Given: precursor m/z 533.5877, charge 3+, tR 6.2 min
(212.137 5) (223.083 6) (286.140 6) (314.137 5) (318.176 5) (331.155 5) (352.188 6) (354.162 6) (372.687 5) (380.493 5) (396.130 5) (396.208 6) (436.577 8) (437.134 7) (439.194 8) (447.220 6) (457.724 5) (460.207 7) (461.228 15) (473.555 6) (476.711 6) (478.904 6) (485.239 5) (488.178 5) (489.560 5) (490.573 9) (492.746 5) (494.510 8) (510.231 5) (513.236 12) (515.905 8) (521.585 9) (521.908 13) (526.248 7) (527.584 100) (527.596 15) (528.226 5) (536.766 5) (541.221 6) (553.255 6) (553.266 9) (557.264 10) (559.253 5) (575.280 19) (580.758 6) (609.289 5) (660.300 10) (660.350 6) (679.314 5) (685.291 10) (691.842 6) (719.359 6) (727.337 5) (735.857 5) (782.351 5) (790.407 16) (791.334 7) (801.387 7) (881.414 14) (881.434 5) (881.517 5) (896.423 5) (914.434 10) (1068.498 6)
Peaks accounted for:
318.176: y3 +GNK
447.220: y4 +E
575.280: y5 +Q
352.188: y6++ +K
790.407: y7 +S
461.228: y8++ +M
691.842: y12++
490.573: y13+++ +S
460.207: b4
557.264: y5-H2O
526.248: y9-NH3++
513.236: b5-H2O
660.300: b6-H2O
791.334: b7-H2O
527.584: p-H2O+++
Best candidate: ESDKAFMSKQEGNK, 99%
Formula: C66H107N19O25S; Mass error: +0.4 ppm; Intensity explained: 42%; Backbone bonds with an ion: 9 of 13; Neutral mass: 1597.741 Da; Stretches of unproven order: D3-K4, A5-F6, G12-K14

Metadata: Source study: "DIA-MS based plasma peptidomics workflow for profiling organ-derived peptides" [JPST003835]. Organism(s): Mus musculus. Sample conditions: material: plasma; extract: endogenous peptide extract. Which protease was used? None; the peptides were measured undigested. Mass spectrometer: timsTOF HT.